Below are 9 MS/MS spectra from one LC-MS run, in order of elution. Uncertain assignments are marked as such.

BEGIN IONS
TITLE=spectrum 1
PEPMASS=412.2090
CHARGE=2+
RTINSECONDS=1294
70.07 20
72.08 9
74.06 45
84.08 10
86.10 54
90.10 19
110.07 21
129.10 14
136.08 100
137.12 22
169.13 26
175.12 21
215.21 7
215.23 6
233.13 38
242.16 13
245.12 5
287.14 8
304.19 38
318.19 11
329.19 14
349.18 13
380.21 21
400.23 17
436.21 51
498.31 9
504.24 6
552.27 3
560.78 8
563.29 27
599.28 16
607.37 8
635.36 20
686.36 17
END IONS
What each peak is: 242.16 -> y2; 329.19 -> y3; 400.23 -> y4; 563.29 -> y5; 137.12 -> y1-H2O; 233.13 -> a2; 380.21 -> precursor-CH4SO 2+; 86.10 -> immonium L/I; 136.08 -> immonium Y
Candidates, best first: {"M(ox)IYASSK(+8)": 0.75, "anything else": 0.25}

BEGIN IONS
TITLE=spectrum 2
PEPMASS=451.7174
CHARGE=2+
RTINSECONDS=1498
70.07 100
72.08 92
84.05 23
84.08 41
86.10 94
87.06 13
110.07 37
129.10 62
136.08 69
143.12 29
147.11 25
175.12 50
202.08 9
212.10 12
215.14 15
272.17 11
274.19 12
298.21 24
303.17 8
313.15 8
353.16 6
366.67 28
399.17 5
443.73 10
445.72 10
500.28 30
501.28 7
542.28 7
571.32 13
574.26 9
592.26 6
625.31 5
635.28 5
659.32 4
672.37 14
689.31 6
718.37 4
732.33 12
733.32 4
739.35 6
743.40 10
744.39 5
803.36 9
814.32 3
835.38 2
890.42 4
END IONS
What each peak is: 298.21 -> y2; 542.28 -> y4; 689.31 -> y5; 803.36 -> y6; 72.08 -> immonium V; 84.05 -> immonium E-H2O; 86.10 -> immonium L/I; 87.06 -> immonium N
Candidates, best first: {"VNM(ox)EDLR(+10)": 0.65, "anything else": 0.35}

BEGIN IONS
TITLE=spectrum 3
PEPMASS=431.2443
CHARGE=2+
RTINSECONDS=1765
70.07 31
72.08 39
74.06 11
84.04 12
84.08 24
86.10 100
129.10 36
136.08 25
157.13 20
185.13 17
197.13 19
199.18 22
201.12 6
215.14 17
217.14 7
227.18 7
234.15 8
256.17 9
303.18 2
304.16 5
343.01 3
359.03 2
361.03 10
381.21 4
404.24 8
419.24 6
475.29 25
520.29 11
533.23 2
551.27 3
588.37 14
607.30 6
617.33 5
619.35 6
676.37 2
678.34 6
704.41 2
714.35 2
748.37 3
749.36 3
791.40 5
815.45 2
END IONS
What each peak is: 256.17 -> y2; 419.24 -> y3; 520.29 -> y4; 619.35 -> y5; 215.14 -> a2; 72.08 -> immonium V; 74.06 -> immonium T; 84.04 -> immonium E-H2O; 86.10 -> immonium L/I; 136.08 -> immonium Y
Candidates, best first: {"EIVTYTK(+8)": 0.60, "anything else": 0.40}

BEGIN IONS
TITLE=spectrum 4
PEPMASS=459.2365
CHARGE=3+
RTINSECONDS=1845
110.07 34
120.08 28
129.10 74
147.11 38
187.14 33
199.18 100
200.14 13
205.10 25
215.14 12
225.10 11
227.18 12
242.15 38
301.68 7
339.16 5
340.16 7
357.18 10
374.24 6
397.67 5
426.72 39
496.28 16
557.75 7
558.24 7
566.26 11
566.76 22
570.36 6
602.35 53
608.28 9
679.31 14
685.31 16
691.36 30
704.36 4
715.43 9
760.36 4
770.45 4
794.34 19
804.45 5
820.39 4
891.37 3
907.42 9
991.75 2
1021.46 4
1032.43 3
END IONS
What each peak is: 242.15 -> y2; 357.18 -> y3; 608.28 -> y5; 679.31 -> y6; 340.16 -> y6 2+; 794.34 -> y7; 397.67 -> y7 2+; 907.42 -> y8; 1021.46 -> y9; 227.18 -> b2; 339.16 -> y3-H2O; 566.26 -> y10-H2O 2+; 566.76 -> y10-NH3 2+; 199.18 -> a2; 110.07 -> immonium H
Candidates, best first: {"LIQNLDANHDGR(+10)": 0.99}
Molecular formula: C50[13C]6H92N16[15N]4O20 | Explained intensity: 39% | Protein: Protein S100-A16 (S100a16, Q9D708) | Protein's organism: Mus musculus

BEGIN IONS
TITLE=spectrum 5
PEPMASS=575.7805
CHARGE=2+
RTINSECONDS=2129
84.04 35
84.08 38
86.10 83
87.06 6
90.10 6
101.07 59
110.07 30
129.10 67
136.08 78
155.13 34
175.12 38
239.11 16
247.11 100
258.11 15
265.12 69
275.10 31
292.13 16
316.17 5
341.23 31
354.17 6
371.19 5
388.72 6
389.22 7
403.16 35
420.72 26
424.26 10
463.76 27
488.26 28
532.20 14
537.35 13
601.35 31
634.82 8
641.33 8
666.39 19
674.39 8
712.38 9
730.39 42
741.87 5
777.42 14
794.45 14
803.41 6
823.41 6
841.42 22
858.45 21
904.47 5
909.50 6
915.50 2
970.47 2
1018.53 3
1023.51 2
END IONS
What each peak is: 155.13 -> y1; 341.23 -> y3; 488.26 -> y4; 601.35 -> y5; 730.39 -> y6; 858.45 -> y7; 424.26 -> y4-CH4SO; 537.35 -> y5-CH4SO; 666.39 -> y6-CH4SO; 712.38 -> y6-H2O; 794.45 -> y7-CH4SO; 841.42 -> y7-NH3; 420.72 -> y7-H2O 2+; 275.10 -> b2-H2O; 403.16 -> b3-H2O; 532.20 -> b4-H2O; 265.12 -> a2; 258.11 -> int QE; 292.13 -> int YQ; 371.19 -> int QEL; 84.04 -> immonium E-H2O; 86.10 -> immonium L/I; 101.07 -> immonium Q; 136.08 -> immonium Y
Candidates, best first: {"EYQELM(ox)SVK(+8)": 0.99}
Molecular formula: C43[13C]6H79N9[15N]2O18S | Explained intensity: 63%

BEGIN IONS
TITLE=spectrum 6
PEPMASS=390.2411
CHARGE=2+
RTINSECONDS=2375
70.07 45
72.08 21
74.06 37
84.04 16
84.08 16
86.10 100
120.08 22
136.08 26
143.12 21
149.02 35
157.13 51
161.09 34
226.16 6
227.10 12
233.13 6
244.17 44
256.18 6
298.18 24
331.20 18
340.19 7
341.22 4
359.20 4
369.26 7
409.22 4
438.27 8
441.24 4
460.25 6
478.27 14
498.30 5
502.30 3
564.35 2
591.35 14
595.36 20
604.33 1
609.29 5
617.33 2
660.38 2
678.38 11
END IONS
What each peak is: 256.18 -> y2; 369.26 -> y3; 498.30 -> y4; 595.36 -> y5; 298.18 -> y5 2+; 157.13 -> a2; 340.19 -> int IPE; 441.24 -> int PELT; 70.07 -> immonium P; 74.06 -> immonium T; 84.04 -> immonium E-H2O; 86.10 -> immonium L/I
Candidates, best first: {"AIPELTK(+8)": 0.60, "anything else": 0.40}

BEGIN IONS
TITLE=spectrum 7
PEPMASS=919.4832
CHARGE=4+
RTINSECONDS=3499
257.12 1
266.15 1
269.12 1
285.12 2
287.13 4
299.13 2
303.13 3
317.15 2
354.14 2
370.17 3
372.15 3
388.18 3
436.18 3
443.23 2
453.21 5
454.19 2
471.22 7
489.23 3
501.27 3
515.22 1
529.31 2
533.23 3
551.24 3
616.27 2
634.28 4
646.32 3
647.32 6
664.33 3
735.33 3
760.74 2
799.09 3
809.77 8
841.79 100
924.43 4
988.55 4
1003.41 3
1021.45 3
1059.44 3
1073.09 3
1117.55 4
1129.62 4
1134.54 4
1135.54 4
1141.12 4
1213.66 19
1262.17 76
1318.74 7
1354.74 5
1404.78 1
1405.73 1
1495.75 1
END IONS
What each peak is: 1129.62 -> y19 2+; 1213.66 -> y21 2+; 1262.17 -> y22 2+; 841.79 -> y22 3+; 1318.74 -> y23 2+; 1404.78 -> y25 2+; 303.13 -> b4; 489.23 -> b6; 285.12 -> b4-H2O; 372.15 -> b5-H2O; 471.22 -> b6-H2O; 634.28 -> b7-H2O; 735.33 -> b8-H2O; 1021.45 -> b11-H2O; 1134.54 -> b12-H2O; 1135.54 -> b12-NH3; 257.12 -> int GQA; 266.15 -> int PPA; 269.12 -> int NTA-H2O; 287.13 -> int NTA; 299.13 -> int TNT-H2O; 317.15 -> int TNT; 388.18 -> int TNTA
Candidates, best first: {"GSGTSVYTNTALPPANYQGNNYRPLLR(me2)GQAQIPK": 0.15, "GSGTSVYTNTALPPANYQGNNYR(me2)PLLRGQAQIPK": 0.15, "anything else": 0.70}
The peaks do not settle the modification site.

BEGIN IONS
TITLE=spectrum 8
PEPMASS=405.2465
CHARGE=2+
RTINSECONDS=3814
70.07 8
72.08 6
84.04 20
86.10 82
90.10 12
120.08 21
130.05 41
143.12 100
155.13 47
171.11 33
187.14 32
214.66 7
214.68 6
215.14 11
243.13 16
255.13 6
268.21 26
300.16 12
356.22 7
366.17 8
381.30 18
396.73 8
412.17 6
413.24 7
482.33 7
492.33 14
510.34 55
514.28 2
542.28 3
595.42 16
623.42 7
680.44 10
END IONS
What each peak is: 155.13 -> y1; 268.21 -> y2; 680.44 -> y6; 243.13 -> b2; 356.22 -> b3; 413.24 -> b4; 542.28 -> b5; 215.14 -> a2; 514.28 -> a5; 396.73 -> precursor-NH3 2+; 300.16 -> int LGE; 84.04 -> immonium E-H2O; 86.10 -> immonium L/I
Candidates, best first: {"EILGEIK(+8)": 0.30, "ELLGEIK(+8)": 0.30, "EILGELK(+8)": 0.30}
I/L variants: identical fragment masses.

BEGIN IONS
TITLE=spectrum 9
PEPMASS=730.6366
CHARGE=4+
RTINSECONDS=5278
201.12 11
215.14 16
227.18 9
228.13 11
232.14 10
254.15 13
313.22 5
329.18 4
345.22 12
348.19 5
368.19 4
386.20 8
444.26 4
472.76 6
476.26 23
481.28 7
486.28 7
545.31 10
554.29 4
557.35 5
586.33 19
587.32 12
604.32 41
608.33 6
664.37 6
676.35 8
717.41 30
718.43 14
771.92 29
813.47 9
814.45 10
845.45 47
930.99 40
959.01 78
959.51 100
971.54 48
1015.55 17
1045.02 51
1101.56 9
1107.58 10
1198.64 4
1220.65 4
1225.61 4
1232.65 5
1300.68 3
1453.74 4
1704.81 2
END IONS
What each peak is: 232.14 -> y2; 345.22 -> y3; 476.26 -> y4; 604.32 -> y5; 717.41 -> y6; 386.20 -> b4; 1045.02 -> b19 2+; 1101.56 -> b20 2+; 813.47 -> y7-NH3; 368.19 -> b4-H2O; 329.18 -> int TQV
Candidates, best first: {"GTQVYSPEKGRWTELGALDILQMLGR isolated at M+1": 0.90}
Molecular formula: C129H208N36O39S | Explained intensity: 26% | Protein: U5 small nuclear ribonucleoprotein 200 kDa helicase (Snrnp200, Q6P4T2) | Protein's organism: Mus musculus

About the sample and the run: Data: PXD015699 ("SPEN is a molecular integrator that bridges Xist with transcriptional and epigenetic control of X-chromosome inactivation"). The sample was prepared from Mus musculus. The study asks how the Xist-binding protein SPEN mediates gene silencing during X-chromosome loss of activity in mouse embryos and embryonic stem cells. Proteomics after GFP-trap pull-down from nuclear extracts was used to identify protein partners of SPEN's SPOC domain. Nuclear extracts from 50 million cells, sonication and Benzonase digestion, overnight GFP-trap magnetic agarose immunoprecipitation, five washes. Sample conditions: material: nuclear extract; extract: GFP-trap immunoprecipitate. Digestion of the proteins employed trypsin. Instrument: Q Exactive HF-X (fragmentation by HCD).